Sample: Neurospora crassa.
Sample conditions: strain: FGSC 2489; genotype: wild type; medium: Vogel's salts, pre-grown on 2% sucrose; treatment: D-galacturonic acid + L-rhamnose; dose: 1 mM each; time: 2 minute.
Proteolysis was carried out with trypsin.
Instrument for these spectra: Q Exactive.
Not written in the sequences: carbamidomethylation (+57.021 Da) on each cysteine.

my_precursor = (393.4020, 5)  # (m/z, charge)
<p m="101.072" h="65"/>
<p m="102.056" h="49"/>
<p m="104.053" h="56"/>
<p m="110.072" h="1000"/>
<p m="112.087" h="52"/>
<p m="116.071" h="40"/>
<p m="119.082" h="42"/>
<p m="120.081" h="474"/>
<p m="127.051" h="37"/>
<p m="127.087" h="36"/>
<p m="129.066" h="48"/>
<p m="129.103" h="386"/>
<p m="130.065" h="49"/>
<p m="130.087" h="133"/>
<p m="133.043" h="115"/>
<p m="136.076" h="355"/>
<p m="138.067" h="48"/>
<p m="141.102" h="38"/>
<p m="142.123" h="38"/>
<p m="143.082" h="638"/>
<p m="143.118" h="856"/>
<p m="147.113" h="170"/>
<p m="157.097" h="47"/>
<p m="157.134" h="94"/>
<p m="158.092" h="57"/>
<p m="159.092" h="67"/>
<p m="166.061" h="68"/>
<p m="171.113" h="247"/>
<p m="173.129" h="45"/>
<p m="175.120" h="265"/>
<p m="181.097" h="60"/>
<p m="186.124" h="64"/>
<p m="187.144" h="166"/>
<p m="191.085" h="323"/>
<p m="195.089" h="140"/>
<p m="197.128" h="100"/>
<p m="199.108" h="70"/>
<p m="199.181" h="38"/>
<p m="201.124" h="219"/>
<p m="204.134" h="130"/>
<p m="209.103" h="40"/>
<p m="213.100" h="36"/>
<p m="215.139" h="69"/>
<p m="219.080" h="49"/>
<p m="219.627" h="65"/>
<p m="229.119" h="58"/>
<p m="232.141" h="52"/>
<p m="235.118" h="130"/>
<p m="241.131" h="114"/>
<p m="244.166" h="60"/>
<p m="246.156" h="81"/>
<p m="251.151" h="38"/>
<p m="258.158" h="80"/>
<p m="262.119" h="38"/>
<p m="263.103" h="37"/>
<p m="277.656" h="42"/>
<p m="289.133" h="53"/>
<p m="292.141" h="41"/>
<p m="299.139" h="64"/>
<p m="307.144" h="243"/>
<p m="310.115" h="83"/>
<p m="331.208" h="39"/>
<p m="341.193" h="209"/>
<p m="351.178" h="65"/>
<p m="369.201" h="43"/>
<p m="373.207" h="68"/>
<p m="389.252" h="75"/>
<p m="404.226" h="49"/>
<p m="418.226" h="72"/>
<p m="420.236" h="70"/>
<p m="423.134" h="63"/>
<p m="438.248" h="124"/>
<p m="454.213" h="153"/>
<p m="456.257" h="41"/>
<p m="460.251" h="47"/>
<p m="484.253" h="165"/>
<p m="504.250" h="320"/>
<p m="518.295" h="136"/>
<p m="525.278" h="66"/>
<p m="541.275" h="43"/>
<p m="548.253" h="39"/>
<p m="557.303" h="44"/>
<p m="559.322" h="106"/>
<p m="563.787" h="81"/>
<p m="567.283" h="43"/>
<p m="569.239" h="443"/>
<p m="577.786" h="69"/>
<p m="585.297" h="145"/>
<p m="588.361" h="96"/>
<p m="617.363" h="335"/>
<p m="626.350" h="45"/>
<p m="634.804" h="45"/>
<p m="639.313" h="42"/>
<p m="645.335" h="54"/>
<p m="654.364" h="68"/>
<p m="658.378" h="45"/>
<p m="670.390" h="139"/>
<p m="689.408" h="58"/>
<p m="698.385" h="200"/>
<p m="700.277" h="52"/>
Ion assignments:
147.113,y1
204.134,y2
341.193,y3
438.248,y4
219.627,y4(2+)
525.278,y5
548.253,y10(2+)
171.113,b2
654.364,b6
129.103,y1-H2O
130.087,y1-NH3
186.124,y2-H2O
420.236,y4-H2O
369.201,b7-H2O(2+)
143.118,a2
244.166,a3
292.141,int. PHG
310.115,int. HGD
484.253,int. TRPE
102.056,imm E
110.072,imm H
112.087,imm R-NH3
120.081,imm F
Best hit: GLTRPETIHGDFNSPHGK
Match confidence: very high, 99%
PTMs: none
Molecular formula: C85H131N27O27
Precursor mass error: +1.4 ppm
Bonds covered: 8 of 17
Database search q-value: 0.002
Protein match: ubiquitinyl hydrolase 1 (NCU04333, Q7S728)
Taxon: Neurospora crassa
Order not fixed by the main ion series: G1-L2, T3-E6, T7-I8, H9-N13